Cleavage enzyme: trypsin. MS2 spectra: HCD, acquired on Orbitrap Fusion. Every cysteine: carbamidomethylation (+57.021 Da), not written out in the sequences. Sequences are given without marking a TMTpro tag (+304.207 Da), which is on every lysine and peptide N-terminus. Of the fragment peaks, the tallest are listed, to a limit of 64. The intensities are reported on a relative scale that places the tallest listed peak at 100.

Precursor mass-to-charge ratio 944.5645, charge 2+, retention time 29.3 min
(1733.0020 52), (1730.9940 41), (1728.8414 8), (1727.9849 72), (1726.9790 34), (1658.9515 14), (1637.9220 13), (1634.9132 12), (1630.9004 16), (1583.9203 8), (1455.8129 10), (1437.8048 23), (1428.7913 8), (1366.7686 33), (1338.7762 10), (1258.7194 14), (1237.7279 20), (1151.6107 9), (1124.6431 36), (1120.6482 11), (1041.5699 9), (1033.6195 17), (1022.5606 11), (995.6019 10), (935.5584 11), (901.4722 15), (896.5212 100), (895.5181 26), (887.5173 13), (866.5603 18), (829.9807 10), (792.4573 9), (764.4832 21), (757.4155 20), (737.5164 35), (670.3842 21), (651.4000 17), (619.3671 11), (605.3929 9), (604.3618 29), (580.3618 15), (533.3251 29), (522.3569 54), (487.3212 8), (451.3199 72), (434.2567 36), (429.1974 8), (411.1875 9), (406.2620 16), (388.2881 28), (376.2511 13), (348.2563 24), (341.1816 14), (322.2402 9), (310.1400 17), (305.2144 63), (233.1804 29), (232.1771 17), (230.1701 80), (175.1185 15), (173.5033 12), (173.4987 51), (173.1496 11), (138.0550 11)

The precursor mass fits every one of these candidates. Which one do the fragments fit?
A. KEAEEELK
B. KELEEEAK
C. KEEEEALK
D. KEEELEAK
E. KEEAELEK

Answer: D, KEEELEAK. Per candidate, the matched b and y ions number 6 for A, 11 for B, 9 for C, 14 for D and 8 for E.

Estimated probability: 99%
Assignments:
mz,ion
451.3199,y1
522.3569,y2
651.4000,y3
764.4832,y4
1022.5606,y6
1151.6107,y7
737.5164,b1
866.5603,b2
995.6019,b3
1124.6431,b4
1237.7279,b5
619.3671,b5^2
1366.7686,b6
1437.8048,b7
1338.7762,a6
935.5584,precursor-18^2
305.2144,tag ion